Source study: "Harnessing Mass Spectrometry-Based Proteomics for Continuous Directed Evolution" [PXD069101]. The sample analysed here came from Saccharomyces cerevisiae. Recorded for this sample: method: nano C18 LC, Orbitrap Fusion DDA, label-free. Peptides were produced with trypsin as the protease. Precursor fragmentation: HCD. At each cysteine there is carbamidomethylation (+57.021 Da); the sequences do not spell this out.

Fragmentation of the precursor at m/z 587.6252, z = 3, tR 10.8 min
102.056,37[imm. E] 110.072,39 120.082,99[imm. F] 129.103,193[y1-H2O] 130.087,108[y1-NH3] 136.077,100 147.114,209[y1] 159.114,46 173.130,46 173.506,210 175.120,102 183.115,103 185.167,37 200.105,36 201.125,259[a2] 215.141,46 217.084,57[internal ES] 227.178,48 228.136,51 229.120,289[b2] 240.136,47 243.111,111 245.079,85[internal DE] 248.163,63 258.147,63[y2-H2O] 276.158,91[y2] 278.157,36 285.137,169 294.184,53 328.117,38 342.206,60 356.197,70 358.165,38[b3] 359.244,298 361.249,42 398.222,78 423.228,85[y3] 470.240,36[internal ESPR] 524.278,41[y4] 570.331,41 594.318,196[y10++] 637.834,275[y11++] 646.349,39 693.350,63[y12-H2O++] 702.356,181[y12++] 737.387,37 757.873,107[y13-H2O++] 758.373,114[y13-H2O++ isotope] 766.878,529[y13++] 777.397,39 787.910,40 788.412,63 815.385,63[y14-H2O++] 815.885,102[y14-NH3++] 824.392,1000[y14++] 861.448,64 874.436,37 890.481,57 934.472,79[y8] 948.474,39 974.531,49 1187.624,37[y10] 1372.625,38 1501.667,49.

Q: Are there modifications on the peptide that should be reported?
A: No, nothing to report.

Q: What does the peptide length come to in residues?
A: Residue count: 15.

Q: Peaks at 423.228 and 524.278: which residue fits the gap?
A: Between the peaks lies a gap of 101.050, matching threonine (T), for which the residue mass is 101.048.

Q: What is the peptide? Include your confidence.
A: IDEESPRPGQQTFEK
Conf.: 0.99

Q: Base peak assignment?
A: The identity of the m/z 824.392 peak is y14++: the last 14 residues (DEESPRPGQQTFEK), charge 2+.

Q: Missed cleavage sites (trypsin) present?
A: The peptide contains none.

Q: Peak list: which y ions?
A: y1, y2, y3, y4, y8, y10, y11, y12, y13 and y14.